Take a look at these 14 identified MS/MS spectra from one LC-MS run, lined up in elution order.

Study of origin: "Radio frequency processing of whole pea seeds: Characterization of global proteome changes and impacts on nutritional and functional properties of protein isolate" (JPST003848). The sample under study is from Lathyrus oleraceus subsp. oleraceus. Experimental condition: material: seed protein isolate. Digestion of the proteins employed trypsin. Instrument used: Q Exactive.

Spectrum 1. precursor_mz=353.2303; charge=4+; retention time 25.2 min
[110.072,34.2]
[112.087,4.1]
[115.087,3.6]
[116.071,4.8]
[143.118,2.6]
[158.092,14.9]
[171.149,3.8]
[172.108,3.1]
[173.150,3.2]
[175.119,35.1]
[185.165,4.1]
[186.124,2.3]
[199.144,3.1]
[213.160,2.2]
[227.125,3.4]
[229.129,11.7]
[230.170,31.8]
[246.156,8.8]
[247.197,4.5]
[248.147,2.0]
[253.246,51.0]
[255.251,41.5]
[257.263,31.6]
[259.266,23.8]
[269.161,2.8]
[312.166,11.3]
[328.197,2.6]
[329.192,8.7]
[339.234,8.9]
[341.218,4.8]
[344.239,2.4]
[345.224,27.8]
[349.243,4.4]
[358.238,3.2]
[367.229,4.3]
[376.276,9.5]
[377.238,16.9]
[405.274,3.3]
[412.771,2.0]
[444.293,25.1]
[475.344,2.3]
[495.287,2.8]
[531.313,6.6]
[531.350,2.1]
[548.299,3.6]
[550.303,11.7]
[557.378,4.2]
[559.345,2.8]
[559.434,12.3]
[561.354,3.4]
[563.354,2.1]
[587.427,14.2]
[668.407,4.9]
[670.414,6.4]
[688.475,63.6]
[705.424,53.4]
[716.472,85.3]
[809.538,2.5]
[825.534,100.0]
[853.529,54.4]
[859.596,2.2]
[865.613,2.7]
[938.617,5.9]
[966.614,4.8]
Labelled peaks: y1 +R (175.119) | y2 +A (246.156) | y3 +V (345.224) | y4 +V (444.293) | y5 +L (557.378) | b1 +[+229.1629]-K[+229.1629] (587.427) | b2 +E (716.472) | b3 +H (853.529) | b4 +L (966.614) | y1-NH3 (158.092) | y2-NH3 (229.129) | y3-NH3 (328.197) | a1 (559.434) | a2 (688.475) | a3 (825.534) | a4 (938.617) | internal VV-CO (171.149) | internal LV-CO (185.165) | internal VV (199.144) | internal LV (213.160) | imm H (110.072) | imm R-NH3 (112.087) | whole tag (230.170)
Candidate peptides:
* [+229.1629]-K[+229.1629]EHLVVAR, probability 0.99

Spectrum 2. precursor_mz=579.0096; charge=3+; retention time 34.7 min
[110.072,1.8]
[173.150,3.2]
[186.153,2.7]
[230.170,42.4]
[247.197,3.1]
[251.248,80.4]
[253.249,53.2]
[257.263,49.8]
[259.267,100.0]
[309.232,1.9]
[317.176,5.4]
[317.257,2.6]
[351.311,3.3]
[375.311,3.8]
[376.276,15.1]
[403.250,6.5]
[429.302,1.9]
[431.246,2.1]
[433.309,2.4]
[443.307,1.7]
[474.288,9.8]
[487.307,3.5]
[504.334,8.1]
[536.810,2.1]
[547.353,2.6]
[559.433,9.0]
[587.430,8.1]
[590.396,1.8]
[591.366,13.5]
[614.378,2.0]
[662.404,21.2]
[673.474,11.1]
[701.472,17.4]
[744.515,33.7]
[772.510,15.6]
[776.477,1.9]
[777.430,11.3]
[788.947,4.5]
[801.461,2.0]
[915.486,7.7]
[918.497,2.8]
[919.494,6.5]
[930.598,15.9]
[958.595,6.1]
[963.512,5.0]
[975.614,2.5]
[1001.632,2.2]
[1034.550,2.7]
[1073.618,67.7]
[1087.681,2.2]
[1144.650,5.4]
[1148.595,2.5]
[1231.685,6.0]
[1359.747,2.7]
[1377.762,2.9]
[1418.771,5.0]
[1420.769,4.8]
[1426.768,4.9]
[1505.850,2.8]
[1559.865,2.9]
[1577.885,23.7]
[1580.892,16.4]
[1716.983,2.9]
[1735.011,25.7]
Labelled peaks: y1 +K[+229.1629] (376.276) | y2 +Q (504.334) | y3 +S (591.366) | y4 +A (662.404) | y5 +D (777.430) | y6 +W (963.512) | y7 +A (1034.550) | y8 +N (1148.595) | b1 +[+229.1629]-K[+229.1629] (587.430) | b2 +N (701.472) | b3 +A (772.510) | b4 +W (958.595) | b5 +D (1073.618) | b6 +A (1144.650) | b7 +S (1231.685) | b8 +Q (1359.747) | y2-NH3 (487.307) | a1 (559.433) | a2 (673.474) | a3 (744.515) | a4 (930.598) | parent (1735.011) | whole tag (230.170)
Candidate peptides:
* [+229.1629]-K[+229.1629]NAWDASQK[+229.1629], probability 0.99

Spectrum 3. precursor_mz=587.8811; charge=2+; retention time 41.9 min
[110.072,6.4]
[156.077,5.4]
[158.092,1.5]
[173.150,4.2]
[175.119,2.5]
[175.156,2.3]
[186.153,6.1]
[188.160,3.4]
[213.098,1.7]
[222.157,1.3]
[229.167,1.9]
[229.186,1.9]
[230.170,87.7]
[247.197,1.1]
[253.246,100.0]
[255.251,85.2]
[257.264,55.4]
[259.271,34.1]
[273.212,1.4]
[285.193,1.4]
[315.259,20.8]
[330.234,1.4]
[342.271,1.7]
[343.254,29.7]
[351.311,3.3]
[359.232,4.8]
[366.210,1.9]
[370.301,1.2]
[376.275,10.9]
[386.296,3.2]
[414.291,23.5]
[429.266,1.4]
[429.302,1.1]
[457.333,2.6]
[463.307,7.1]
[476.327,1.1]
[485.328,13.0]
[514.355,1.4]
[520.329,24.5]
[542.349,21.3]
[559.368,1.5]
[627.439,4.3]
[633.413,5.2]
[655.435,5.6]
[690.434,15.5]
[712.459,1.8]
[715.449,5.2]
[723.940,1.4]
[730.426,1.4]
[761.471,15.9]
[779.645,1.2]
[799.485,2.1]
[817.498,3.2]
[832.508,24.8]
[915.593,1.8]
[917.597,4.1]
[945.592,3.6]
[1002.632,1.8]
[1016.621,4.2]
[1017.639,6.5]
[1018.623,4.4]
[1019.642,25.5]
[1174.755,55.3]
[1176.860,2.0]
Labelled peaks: y1 +K[+229.1629] (376.275) | y2 +S (463.307) | y3 +G (520.329) | y4 +I (633.413) | y5 +G (690.434) | y6 +A (761.471) | y7 +A (832.508) | b1 +[+229.1629]-I (343.254) | b2 +A (414.291) | b3 +A (485.328) | b4 +G (542.349) | b5 +I (655.435) | b6 +G (712.459) | b7 +S (799.485) | a1 (315.259) | a2 (386.296) | a3 (457.333) | a4 (514.355) | a5 (627.439) | parent (1174.755) | whole tag (230.170)
Candidate peptides:
* [+229.1629]-IAAGIGSK[+229.1629], probability 0.99

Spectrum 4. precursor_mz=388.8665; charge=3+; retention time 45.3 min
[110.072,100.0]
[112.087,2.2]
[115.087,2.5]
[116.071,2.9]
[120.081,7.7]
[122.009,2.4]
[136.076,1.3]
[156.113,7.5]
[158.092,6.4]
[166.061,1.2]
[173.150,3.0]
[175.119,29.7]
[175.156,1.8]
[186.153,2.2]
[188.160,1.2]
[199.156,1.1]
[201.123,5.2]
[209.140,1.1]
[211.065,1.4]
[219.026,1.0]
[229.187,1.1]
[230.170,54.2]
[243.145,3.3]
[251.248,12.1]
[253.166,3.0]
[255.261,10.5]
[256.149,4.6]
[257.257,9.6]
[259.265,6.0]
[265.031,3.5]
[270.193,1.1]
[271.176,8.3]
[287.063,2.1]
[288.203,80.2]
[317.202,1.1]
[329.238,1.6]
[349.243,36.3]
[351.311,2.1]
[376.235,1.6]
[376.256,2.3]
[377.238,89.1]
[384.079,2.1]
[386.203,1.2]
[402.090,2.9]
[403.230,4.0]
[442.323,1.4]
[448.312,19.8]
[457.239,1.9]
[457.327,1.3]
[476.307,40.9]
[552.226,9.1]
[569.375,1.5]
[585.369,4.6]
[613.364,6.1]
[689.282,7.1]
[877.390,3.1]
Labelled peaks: y1 +R (175.119) | y2 +I (288.203) | y3 +D (403.230) | y4 +C[+45.9877] (552.226) | y5 +H (689.282) | b1 +[+229.1629]-F (377.238) | b2 +V (476.307) | b3 +H (613.364) | b5 +C[+45.9877]D (877.390) | y1-NH3 (158.092) | y2-H2O (270.193) | y2-NH3 (271.176) | y3-NH3 (386.203) | a1 (349.243) | a2 (448.312) | a3 (585.369) | internal C[+45.9877]D (265.031) | internal HC[+45.9877] (287.063) | internal HC[+45.9877]D (402.090) | imm H (110.072) | imm R-NH3 (112.087) | imm F (120.081) | whole tag (230.170)
Candidate peptides:
* [+229.1629]-FVHC[+45.9877]DIR, probability 0.90

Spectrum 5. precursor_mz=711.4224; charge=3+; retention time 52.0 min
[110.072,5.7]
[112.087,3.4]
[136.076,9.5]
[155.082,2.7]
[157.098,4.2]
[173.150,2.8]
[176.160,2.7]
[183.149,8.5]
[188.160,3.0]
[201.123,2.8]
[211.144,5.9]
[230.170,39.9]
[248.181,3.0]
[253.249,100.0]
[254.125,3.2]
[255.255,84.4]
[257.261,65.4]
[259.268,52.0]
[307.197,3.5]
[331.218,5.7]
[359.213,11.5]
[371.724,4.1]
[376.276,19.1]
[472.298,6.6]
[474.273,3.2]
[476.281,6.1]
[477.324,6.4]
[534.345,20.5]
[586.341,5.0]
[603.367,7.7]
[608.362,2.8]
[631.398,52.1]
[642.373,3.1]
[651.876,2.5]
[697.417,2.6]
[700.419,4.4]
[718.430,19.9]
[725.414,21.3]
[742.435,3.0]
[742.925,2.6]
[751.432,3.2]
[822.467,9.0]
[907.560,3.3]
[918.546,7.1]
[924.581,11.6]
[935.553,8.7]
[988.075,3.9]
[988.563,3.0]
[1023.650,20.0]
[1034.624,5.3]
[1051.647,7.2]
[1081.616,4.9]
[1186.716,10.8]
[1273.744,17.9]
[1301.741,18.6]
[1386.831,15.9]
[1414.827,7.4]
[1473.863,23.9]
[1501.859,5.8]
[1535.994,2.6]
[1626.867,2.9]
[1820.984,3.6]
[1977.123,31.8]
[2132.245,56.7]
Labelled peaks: y1 +K[+229.1629] (376.276) | y2 +T (477.324) | y3 +G (534.345) | y4 +P (631.398) | y5 +S (718.430) | y7 +SL (918.546) | y8 +Y (1081.616) | b1 +[+229.1629]-E (359.213) | b2 +L (472.298) | b3 +N (586.341) | b4 +R (742.435) | b4++ (371.724) | b7 +PIV (1051.647) | b9 +YS (1301.741) | b10 +L (1414.827) | b11 +S (1501.859) | b11++ (751.432) | y4-H2O++ (307.197) | y5-H2O (700.419) | b4-NH3 (725.414) | b5-NH3 (822.467) | b6-NH3 (935.553) | b7-NH3 (1034.624) | b9-H2O++ (642.373) | b11-NH3++ (742.925) | a1 (331.218) | a7 (1023.650) | a9 (1273.744) | a10 (1386.831) | a11 (1473.863) | parent (2132.245) | imm R-NH3 (112.087) | imm Y (136.076) | whole tag (230.170)
Candidate peptides:
* [+229.1629]-ELNRPIVYSLSPGTK[+229.1629], probability 0.99

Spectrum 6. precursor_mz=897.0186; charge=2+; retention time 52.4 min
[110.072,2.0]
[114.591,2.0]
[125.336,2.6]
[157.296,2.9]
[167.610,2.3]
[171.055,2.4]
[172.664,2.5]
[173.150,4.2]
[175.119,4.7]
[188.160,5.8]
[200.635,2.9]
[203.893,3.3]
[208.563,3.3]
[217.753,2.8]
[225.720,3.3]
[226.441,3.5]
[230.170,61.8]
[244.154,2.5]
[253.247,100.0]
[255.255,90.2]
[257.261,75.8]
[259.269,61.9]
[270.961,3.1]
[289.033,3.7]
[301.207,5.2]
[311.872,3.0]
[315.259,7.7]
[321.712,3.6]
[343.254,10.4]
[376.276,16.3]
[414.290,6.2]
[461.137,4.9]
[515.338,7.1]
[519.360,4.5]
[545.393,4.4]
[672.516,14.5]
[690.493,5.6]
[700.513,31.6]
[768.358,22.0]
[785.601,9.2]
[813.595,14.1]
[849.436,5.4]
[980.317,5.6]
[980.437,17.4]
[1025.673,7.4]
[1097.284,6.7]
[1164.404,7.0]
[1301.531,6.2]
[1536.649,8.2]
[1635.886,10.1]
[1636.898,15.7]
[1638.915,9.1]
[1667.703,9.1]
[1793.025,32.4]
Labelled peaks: y1 +K[+229.1629] (376.276) | y4 +NC[+45.9877]E (768.358) | y6 +PD (980.437) | b1 +[+229.1629]-L (343.254) | b2 +K[+229.1629] (700.513) | b3 +L (813.595) | b5 +PD (1025.673) | a1 (315.259) | a2 (672.516) | a3 (785.601) | parent (1793.025) | whole tag (230.170)
Candidate peptides:
* [+229.1629]-LK[+229.1629]LPDNC[+45.9877]EK[+229.1629], probability 0.90

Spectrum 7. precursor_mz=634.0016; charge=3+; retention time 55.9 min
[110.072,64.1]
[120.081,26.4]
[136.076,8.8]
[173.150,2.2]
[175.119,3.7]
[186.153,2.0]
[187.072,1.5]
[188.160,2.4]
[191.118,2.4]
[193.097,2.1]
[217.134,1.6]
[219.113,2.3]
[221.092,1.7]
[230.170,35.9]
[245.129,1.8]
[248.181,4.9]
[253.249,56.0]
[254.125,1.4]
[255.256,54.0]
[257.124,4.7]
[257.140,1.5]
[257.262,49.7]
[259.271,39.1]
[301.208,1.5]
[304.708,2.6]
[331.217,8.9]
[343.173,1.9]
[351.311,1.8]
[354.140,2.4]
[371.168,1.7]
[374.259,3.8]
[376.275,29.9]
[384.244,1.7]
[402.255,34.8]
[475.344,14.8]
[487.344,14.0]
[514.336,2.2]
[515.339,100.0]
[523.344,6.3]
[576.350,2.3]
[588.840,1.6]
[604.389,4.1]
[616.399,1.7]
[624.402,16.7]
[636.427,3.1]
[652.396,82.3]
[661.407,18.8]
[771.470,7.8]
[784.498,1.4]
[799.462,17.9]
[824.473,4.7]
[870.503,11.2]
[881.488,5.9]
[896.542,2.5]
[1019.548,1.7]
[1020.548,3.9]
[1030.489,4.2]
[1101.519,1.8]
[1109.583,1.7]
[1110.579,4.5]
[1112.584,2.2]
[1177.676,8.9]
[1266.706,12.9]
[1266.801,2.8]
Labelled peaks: y1 +K[+229.1629] (376.275) | y2 +V (475.344) | y3 +E (604.389) | y4 +G (661.407) | y5 +Y (824.473) | y6 +G (881.488) | y7 +C[+45.9877] (1030.489) | y8 +A (1101.519) | b1 +[+229.1629]-T (331.217) | b2 +A (402.255) | b3 +L (515.339) | b4 +H (652.396) | b5 +F (799.462) | b6 +A (870.503) | b2-H2O (384.244) | a2 (374.259) | a3 (487.344) | a4 (624.402) | a5 (771.470) | internal GE (187.072) | internal FA-CO (191.118) | internal GY-CO (193.097) | internal FA (219.113) | internal GY (221.092) | imm H (110.072) | imm F (120.081) | imm Y (136.076) | whole tag (230.170)
Candidate peptides:
* [+229.1629]-TALHFAC[+45.9877]GYGEVK[+229.1629], probability 0.90

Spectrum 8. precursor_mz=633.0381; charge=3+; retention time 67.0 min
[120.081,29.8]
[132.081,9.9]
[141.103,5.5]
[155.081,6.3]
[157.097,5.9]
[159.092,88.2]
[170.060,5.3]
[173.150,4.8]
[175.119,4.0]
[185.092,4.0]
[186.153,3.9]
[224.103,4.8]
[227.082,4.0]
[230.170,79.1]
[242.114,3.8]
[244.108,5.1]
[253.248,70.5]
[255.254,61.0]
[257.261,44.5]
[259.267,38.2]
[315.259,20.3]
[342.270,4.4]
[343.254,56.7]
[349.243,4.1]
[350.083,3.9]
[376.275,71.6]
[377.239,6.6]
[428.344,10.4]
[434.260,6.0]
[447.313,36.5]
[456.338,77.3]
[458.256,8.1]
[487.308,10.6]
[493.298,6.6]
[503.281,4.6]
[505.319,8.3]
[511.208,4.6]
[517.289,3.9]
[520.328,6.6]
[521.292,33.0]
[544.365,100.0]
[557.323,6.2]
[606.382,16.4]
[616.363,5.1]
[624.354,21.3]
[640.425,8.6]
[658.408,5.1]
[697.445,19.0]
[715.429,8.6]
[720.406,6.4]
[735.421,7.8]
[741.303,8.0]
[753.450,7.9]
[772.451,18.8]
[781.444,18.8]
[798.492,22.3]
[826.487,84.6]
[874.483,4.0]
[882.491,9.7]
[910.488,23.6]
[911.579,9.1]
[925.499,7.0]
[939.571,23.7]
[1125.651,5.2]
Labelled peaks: y1 +K[+229.1629] (376.275) | y2 +A (447.313) | y3 +P (544.365) | y4 +N (658.408) | y5 +G (715.429) | y6 +G (772.451) | b1 +[+229.1629]-I (343.254) | b2 +I (456.338) | b4 +PS (640.425) | b5 +G (697.445) | b6 +E (826.487) | b7 +L (939.571) | b8 +W (1125.651) | a1 (315.259) | a2 (428.344) | a6 (798.492) | a7 (911.579) | internal PS-CO (157.097) | internal PS (185.092) | internal PSG-H2O (224.103) | internal PSG (242.114) | internal WG (244.108) | imm W (159.092) | whole tag (230.170)
Candidate peptides:
* [+229.1629]-IIPSGELWGGNPAK[+229.1629], probability 0.99

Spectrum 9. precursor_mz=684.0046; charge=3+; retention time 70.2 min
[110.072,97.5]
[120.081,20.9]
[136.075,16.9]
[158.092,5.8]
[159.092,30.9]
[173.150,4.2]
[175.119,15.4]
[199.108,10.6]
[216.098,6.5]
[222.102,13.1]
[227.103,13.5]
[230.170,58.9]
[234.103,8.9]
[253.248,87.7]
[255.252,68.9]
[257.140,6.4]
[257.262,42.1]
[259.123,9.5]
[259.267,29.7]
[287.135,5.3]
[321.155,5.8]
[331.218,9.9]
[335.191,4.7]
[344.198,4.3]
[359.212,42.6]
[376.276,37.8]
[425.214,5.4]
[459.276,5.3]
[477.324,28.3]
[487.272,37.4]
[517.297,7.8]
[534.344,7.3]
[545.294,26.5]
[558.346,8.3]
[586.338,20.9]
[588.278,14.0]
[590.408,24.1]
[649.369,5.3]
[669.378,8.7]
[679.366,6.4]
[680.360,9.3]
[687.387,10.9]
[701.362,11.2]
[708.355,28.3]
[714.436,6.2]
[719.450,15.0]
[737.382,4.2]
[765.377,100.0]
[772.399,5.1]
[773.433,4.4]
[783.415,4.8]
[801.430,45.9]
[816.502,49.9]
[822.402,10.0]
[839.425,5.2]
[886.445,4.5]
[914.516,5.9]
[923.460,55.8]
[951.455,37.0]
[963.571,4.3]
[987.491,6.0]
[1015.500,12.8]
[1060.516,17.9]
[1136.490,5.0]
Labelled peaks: y1 +R (175.119) | y3 +SY (425.214) | y4 +Y (588.278) | y5 +L (701.362) | y6 +A (772.399) | y7 +N (886.445) | y8 +T (987.491) | y9 +C[+45.9877] (1136.490) | b1 +[+229.1629]-E (359.212) | b2 +Q (487.272) | b3 +V (586.338) | b4 +T (687.387) | b5 +N (801.430) | b6 +L (914.516) | y1-NH3 (158.092) | y2-NH3 (321.155) | b4-H2O (669.378) | b5-H2O (783.415) | a1 (331.218) | a2 (459.276) | a3 (558.346) | a5 (773.433) | internal TNA (287.135) | imm Y (136.075) | whole tag (230.170)
Candidate peptides:
* [+229.1629]-EQVTNLC[+45.9877]TNALYSYR, probability 0.90

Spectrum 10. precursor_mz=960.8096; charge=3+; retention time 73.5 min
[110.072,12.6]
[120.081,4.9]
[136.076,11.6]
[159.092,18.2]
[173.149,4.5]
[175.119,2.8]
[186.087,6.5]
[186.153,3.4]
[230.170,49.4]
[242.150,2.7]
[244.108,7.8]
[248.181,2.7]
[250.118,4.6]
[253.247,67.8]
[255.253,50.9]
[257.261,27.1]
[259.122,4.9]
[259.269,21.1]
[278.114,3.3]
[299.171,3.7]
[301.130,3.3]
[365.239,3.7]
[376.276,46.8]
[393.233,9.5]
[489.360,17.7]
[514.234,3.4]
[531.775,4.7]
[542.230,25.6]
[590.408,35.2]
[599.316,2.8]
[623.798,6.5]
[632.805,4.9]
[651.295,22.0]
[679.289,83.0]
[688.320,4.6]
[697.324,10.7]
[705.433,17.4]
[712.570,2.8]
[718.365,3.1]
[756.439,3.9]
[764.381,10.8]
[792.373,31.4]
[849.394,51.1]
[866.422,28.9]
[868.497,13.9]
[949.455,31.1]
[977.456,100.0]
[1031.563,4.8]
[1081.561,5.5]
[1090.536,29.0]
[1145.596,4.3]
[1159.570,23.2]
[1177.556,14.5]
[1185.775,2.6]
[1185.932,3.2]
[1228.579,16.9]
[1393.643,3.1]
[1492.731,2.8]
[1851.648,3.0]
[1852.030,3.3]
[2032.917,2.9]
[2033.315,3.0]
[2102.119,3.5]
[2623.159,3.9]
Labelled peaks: y1 +K[+229.1629] (376.276) | y2 +I (489.360) | y3 +T (590.408) | y4 +D (705.433) | y5 +Y (868.497) | y6 +Y (1031.563) | y7 +N (1145.596) | b1 +[+229.1629]-Y (393.233) | b2 +C[+45.9877] (542.230) | b3 +H (679.289) | b4 +L (792.373) | b5 +G (849.394) | b6 +Q (977.456) | b7 +L (1090.536) | b9++ +SS (632.805) | b10 +E (1393.643) | b10++ (697.324) | b9-H2O++ (623.798) | b10-H2O++ (688.320) | a1 (365.239) | a2 (514.234) | a3 (651.295) | a4 (764.381) | a6 (949.455) | internal GQ (186.087) | internal QL (242.150) | internal GW (244.108) | internal NY-CO (250.118) | internal NY (278.114) | internal LGQ (299.171) | internal WN (301.130) | imm H (110.072) | imm Y (136.076) | imm W (159.092) | whole tag (230.170)
Candidate peptides:
* [+229.1629]-YC[+45.9877]HLGQLSSEVGWNYYDTIK[+229.1629], probability 0.90

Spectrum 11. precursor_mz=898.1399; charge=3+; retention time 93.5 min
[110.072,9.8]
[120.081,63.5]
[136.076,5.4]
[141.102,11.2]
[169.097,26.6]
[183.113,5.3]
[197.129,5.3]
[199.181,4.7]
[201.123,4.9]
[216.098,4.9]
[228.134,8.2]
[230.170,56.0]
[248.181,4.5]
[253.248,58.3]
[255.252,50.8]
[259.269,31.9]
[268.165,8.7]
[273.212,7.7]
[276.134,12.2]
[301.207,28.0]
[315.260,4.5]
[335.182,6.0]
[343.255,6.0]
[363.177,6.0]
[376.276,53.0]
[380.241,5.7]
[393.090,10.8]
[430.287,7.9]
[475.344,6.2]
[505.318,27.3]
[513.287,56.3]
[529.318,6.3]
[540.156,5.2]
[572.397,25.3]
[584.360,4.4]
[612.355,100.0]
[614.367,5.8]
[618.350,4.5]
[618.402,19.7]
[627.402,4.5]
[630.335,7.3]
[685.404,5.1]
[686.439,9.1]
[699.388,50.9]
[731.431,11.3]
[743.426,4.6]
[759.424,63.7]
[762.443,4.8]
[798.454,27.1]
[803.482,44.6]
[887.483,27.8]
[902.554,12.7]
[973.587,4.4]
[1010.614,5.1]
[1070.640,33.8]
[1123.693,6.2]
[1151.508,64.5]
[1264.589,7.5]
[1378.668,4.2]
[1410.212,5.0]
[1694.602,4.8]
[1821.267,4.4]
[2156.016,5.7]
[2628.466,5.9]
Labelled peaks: y1 +K[+229.1629] (376.276) | y2 +E (505.318) | y3 +L (618.402) | y5 +GQ (803.482) | y6 +V (902.554) | y7 +A (973.587) | y8 +P (1070.640) | b1 +[+229.1629]-A (301.207) | b3 +PD (513.287) | b4 +V (612.355) | b5 +F (759.424) | b6 +Q (887.483) | b8 +C[+45.9877]D (1151.508) | b9 +L (1264.589) | y12-H2O++ (762.443) | a1 (273.212) | a4 (584.360) | a5 (731.431) | internal PA-CO (141.102) | internal PA (169.097) | internal LN (228.134) | internal PAV (268.165) | internal FQ (276.134) | internal QC[+45.9877]D (393.090) | internal FQC[+45.9877]D (540.156) | imm F (120.081) | whole tag (230.170)
Candidate peptides:
* [+229.1629]-APDVFQC[+45.9877]DLLNMPAVGQLEK[+229.1629], probability 0.90

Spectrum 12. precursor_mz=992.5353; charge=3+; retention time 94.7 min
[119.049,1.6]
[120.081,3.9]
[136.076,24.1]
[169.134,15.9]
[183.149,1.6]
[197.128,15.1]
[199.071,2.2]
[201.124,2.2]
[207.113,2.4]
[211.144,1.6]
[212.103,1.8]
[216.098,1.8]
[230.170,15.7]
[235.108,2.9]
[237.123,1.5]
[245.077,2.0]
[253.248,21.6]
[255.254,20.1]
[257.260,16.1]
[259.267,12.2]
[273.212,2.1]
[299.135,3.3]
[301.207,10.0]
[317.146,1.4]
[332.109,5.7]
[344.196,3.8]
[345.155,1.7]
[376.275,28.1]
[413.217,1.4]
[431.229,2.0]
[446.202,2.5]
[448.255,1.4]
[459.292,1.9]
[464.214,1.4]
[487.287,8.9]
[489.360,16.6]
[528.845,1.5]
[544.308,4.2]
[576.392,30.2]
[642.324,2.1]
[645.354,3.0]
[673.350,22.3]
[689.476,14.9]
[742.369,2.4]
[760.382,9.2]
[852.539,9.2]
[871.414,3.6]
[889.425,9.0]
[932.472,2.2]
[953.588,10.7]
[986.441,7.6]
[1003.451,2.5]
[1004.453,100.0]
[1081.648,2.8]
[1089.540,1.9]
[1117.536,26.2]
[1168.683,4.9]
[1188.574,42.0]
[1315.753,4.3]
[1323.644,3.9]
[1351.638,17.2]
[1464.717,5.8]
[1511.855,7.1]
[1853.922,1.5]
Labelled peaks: y1 +K[+229.1629] (376.275) | y2 +L (489.360) | y3 +S (576.392) | y4 +L (689.476) | y5 +Y (852.539) | y6 +T (953.588) | y7 +Q (1081.648) | y8 +S (1168.683) | y9 +F (1315.753) | y11 +PV (1511.855) | b1 +[+229.1629]-A (301.207) | b2 +W (487.287) | b3 +G (544.308) | b4 +E (673.350) | b5 +S (760.382) | b6 +E (889.425) | b7 +D (1004.453) | b8 +I (1117.536) | b9 +A (1188.574) | b10 +Y (1351.638) | b11 +L (1464.717) | b5-H2O (742.369) | b6-H2O (871.414) | b7-H2O (986.441) | a1 (273.212) | a2 (459.292) | a4 (645.354) | a8 (1089.540) | a10 (1323.644) | internal PV-CO (169.134) | internal LP-CO (183.149) | internal PV (197.128) | internal LS (201.124) | internal AY-CO (207.113) | internal LP (211.144) | internal SQ (216.098) | internal AY (235.108) | internal ED (245.077) | internal SQT-H2O (299.135) | internal SQT (317.146) | internal SED (332.109) | internal PVF (344.196) | internal PVFS (431.229) | internal FSQT (464.214) | imm F (120.081) | imm Y (136.076) | whole tag (230.170)
Candidate peptides:
* [+229.1629]-AWGESEDIAYLPVFSQTYLSLK[+229.1629], probability 0.99

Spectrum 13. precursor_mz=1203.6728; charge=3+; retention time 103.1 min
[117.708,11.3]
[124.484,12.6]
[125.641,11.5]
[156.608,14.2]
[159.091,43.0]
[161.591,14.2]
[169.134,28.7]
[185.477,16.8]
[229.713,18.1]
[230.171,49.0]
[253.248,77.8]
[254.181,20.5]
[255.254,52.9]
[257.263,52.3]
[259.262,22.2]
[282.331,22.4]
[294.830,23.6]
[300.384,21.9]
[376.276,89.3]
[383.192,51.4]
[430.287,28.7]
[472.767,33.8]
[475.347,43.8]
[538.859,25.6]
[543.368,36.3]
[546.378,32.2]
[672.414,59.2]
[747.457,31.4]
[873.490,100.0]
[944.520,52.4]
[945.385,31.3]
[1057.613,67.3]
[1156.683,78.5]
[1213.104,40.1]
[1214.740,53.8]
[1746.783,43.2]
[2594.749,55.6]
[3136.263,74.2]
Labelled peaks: y1 +K[+229.1629] (376.276) | y2 +V (475.347) | y3 +A (546.378) | y5 +NS (747.457) | y10 (1214.740) | b2 +[+229.1629]-SL (430.287) | b3 +L (543.368) | b4 +E (672.414) | b6 +SN (873.490) | b7 +A (944.520) | b8 +L (1057.613) | b9 +V (1156.683) | internal PVAD (383.192) | imm W (159.091) | whole tag (230.171)
Candidate peptides:
* [+229.1629]-SLLESNALVALGSDWPVADINPLSGINSAVK[+229.1629], probability 0.90

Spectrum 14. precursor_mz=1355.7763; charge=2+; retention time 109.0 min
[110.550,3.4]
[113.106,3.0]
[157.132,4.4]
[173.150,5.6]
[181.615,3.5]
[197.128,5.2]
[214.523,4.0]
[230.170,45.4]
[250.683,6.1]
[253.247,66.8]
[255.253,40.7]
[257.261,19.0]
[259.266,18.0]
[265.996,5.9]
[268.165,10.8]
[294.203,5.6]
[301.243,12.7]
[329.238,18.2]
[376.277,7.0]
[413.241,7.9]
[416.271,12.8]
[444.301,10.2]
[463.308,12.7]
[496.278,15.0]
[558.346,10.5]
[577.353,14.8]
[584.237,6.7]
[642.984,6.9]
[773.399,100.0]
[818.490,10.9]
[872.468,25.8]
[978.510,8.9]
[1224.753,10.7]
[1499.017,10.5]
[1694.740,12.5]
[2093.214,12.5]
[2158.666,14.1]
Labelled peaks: y1 +K[+229.1629] (376.277) | y2 +S (463.308) | y3 +N (577.353) | y5 +LQ (818.490) | b1 +[+229.1629]-V (329.238) | b2 +S (416.271) | b5 +QND (773.399) | b6 +V (872.468) | a1 (301.243) | internal PVA (268.165) | internal ALDI (413.241) | internal PVALD (496.278) | whole tag (230.170)
Candidate peptides:
* [+229.1629]-VSQNDVPVALDILADILQNSK[+229.1629], probability 0.90